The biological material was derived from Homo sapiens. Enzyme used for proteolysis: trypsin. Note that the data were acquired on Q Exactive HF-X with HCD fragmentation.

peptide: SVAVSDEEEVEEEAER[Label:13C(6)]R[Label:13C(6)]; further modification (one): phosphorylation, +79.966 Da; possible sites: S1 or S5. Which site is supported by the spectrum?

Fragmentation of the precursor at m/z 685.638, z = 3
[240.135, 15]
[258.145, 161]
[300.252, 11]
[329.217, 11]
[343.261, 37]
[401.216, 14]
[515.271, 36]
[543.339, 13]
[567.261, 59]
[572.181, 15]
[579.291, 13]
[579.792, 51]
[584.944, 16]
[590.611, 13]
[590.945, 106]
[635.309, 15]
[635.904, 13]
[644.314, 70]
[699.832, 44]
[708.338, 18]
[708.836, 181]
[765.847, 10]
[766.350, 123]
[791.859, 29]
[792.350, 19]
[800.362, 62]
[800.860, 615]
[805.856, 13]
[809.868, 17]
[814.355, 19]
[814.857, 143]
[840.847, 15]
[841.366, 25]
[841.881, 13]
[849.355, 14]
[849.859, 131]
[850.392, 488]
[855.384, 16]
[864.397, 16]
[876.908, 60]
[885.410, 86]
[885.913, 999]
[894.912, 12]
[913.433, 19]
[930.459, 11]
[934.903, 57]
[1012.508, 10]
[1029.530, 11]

Site = S5; peptide = SVAVS[Phospho]DEEEVEEEAER[Label:13C(6)]R[Label:13C(6)]. Putting the modification on S5 matches b3 at 258.145, y13^2 at 849.859 and y15^2 at 934.903; putting it on S1 does not.

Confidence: 99%
Assignments:
- b3-H2O, 240.14
- b3, 258.15
- y2, 343.26
- y6^2, 401.22
- y8^2, 515.27
- y4, 543.34
- y9^2, 579.79
- y10-H2O^2, 635.31
- y10^2, 644.31
- y11-H2O^2, 699.83
- y11^2, 708.84
- y12^2, 766.35
- y13-H3PO4^2, 800.86
- y13-H2O^2, 840.85
- y13^2, 849.86
- y14-H3PO4^2, 850.39
- y15-H3PO4^2, 885.91
- y7-NH3, 913.43
- y7, 930.46
- y15^2, 934.90
- y8-NH3, 1012.51
- y8, 1029.53